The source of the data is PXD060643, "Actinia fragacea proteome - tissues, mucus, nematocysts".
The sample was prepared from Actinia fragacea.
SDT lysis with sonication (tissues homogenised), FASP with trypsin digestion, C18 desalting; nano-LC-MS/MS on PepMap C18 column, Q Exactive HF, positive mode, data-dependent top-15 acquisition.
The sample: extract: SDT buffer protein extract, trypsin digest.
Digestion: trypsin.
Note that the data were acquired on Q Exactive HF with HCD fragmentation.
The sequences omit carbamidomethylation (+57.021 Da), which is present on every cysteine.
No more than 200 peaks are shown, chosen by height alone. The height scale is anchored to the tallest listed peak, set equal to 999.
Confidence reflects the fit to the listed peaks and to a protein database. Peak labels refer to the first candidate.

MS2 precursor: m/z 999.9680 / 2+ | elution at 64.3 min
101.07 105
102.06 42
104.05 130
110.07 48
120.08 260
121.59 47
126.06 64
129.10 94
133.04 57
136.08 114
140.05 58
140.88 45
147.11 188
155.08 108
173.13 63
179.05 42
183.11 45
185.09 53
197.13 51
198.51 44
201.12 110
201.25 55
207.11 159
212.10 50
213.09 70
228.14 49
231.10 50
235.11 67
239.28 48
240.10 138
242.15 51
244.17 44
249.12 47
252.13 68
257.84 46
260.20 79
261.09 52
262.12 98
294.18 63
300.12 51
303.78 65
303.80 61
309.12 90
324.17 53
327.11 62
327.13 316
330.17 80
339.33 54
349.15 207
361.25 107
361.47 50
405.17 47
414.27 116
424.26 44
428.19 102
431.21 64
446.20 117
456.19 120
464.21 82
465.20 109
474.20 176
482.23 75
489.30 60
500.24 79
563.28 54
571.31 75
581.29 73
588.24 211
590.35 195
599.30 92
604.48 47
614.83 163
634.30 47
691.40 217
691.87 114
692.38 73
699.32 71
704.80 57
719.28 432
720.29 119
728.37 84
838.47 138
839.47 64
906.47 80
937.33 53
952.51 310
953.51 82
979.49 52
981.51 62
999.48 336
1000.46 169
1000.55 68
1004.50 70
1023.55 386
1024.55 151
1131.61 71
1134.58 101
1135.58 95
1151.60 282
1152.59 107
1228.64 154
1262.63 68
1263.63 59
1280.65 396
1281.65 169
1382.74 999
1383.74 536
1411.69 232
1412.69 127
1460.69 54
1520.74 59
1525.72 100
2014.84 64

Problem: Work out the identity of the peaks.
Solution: 147.11 (y(1)+ +K), 260.20 (y(2)+ +L), 361.25 (y(3)+ +T), 489.30 (y(4)+ +Q), 590.35 (y(5)+ +T), 691.40 (y(6)+ +T), 838.47 (y(7)+ +F), 952.51 (y(8)+ +N), 1023.55 (y(9)+ +A), 1151.60 (y(10)+ +Q), 1280.65 (y(11)+ +E), 1411.69 (y(12)+ +M), 1525.72 (y(13)+ +N), 240.10 (b(2)+ +[Gln->pyro-Glu]-QQ), 327.13 (b(3)+ +S), 474.20 (b(4)+ +F), 588.24 (b(5)+ +N), 719.28 (b(6)+ +M), 129.10 (y(1)-H2O+), 1134.58 (y(10)-NH3+), 1262.63 (y(11)-H2O+), 309.12 (b(3)-H2O+), 456.19 (b(4)-H2O+), 212.10 (a(2)+), 446.20 (a(4)+), 207.11 (int SF-CO), 235.11 (int SF), 249.12 (int FT), 261.09 (int ME), 262.12 (int FN), 349.15 (int SFN), 464.21 (int NFTT), 101.07 (immonium Q), 102.06 (immonium E), 104.05 (immonium M), 120.08 (immonium F), 720.29 (b(6)+ isotope), 839.47 (y(7)+ isotope), 953.51 (y(8)+ isotope), 1024.55 (y(9)+ isotope), 1135.58 (y(10)-NH3+ isotope), 1152.59 (y(10)+ isotope), 1263.63 (y(11)-H2O+ isotope), 1281.65 (y(11)+ isotope), 1412.69 (y(12)+ isotope)

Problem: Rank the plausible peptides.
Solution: [Gln->pyro-Glu]-QQSFNMEQANFTTQTLK
Est. probability: 0.99
Runners-up: none close

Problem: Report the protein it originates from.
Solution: Charged multivesicular body protein 5 (LOC116302441, A0A6P8ILD7, Actinia tenebrosa), residues 84 to 100.

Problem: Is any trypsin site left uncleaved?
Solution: None were missed.

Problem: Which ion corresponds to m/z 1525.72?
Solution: m/z 1525.72, ion y(13)+, the last 13 residues (NMEQANFTTQTLK), charge 1+.

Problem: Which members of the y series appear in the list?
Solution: y1, y2, y3, y4, y5, y6, y7, y8, y9, y10, y11, y12 and y13.